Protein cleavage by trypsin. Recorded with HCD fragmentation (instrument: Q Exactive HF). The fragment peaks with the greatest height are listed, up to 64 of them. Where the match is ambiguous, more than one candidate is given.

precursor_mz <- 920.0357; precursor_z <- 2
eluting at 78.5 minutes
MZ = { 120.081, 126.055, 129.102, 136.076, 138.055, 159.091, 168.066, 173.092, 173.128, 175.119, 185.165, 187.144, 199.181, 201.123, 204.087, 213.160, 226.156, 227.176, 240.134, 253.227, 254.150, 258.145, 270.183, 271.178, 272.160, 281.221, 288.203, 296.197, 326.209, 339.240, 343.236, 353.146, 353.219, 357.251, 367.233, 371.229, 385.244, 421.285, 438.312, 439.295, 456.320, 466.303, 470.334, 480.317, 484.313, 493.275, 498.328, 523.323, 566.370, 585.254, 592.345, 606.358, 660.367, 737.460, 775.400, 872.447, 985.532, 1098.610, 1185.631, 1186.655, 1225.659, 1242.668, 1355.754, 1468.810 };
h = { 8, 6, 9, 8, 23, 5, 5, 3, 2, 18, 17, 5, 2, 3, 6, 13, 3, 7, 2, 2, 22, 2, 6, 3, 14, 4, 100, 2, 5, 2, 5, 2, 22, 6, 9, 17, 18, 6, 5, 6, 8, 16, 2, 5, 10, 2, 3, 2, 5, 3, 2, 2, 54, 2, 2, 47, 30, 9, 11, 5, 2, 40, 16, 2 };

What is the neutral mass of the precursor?
1838.057 Da. Working: subtract the proton mass 1.00728 from the m/z, then multiply by 2.

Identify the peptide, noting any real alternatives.
VIGTLLGSILPDGTVDIR (0.99)

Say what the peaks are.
[(288.203, "y2+"), (660.367, "y6+"), (872.447, "y8+"), (1242.668, "y12+"), (985.532, "y9+"), (353.219, "b4-H2O+"), (254.150, "internal IGT-H2O"), (385.244, "internal IGTL"), (175.119, "y1+"), (185.165, "a2+"), (371.229, "b4+"), (1355.754, "y13+"), (466.303, "b5-H2O+"), (272.160, "internal IGT"), (213.160, "b2+"), (484.313, "b5+"), (1098.610, "y10+"), (456.320, "a5+"), (227.176, "internal LL"), (270.183, "b3+"), (343.236, "a4+"), (271.178, "y2-NH3+"), (585.254, "internal PDGTVD"), (201.123, "internal SI"), (199.181, "internal LL-CO"), (258.145, "internal LGS"), (240.134, "internal LGS-H2O"), (493.275, "y9++"), (775.400, "y7+"), (173.128, "internal SI-CO")]

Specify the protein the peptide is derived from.
Eukaryotic translation initiation factor 3 subunit F (TIF3F1, O04202), residues 52 to 69 (other genes whose proteins hold it: 1).

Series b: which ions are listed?
b2, b3, b4 and b5.

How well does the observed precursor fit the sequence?
The calculated value is m/z 920.0329, and the resulting error is +3.0 ppm.